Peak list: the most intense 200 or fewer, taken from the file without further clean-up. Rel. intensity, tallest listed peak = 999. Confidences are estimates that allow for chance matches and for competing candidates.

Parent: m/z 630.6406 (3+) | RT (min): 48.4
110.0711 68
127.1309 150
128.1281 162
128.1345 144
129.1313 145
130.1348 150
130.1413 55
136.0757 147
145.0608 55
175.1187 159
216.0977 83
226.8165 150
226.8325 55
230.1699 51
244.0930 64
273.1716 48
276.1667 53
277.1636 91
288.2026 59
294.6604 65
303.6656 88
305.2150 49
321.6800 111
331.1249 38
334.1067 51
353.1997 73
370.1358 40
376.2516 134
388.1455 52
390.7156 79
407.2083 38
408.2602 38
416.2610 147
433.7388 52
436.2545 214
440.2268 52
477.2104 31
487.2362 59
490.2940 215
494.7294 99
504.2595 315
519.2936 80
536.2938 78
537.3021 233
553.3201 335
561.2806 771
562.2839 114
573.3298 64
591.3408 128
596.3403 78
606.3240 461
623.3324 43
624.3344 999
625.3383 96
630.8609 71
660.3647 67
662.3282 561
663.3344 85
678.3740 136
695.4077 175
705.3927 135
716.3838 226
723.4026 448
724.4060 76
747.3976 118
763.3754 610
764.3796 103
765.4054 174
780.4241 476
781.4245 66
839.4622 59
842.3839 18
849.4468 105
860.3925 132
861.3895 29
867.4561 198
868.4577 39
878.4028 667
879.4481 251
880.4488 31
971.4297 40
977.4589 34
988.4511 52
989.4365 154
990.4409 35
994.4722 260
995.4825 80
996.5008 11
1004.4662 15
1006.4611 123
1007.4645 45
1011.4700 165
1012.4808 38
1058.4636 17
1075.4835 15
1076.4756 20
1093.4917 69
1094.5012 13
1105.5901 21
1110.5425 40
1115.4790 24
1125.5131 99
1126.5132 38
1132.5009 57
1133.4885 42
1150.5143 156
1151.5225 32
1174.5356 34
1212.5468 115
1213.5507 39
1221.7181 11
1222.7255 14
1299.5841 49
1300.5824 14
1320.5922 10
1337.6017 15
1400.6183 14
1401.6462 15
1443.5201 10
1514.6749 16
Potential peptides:
- [TMTpro]-ANTSSMDYYHQLR [99%]
Modified residues: a TMTpro tag on the N-terminus; Chemical formula: C75[13C]7H125N21[15N]2O26S; Calculated monoisotopic mass: 1888.9062 Da; Error: -3.3 ppm; Intensity explained: 31%; Bonds covered: 12 of 12; Order not fixed by the main ion series: none
Fragment assignments: 553.3201 y4; 994.4722 y7; 879.4481 y6; 716.3838 y5; 490.2940 b2; 765.4054 b5; 1011.4700 b7; 128.1281 reporter; 175.1187 y1; 127.1309 reporter; 130.1348 reporter; 416.2610 y3; 136.0757 immonium Y; 129.1313 reporter; 128.1345 reporter; 678.3740 b4; 376.2516 b1; 591.3408 b3; 747.3976 b5-H2O; 1212.5468 y9; 1125.5131 y8; 277.1636 y4++; 995.4825 y7 isotope; 536.2938 y4-NH3; 110.0711 immonium H; 660.3647 b4-H2O; 573.3298 b3-H2O; 288.2026 y2; 130.1413 reporter; 440.2268 y6++; 334.1067 internal-SMD; 1299.5841 y10; 305.2150 cleaved tag; 1213.5507 y9 isotope; 1012.4808 b7 isotope; 1126.5132 y8 isotope; 1174.5356 b8; 880.4488 y6 isotope; 1514.6749 y12; 1337.6017 b9; 1300.5824 y10 isotope; 1400.6183 y11

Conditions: For digestion, trypsin was used. Acquisition instrument: Orbitrap Fusion Lumos.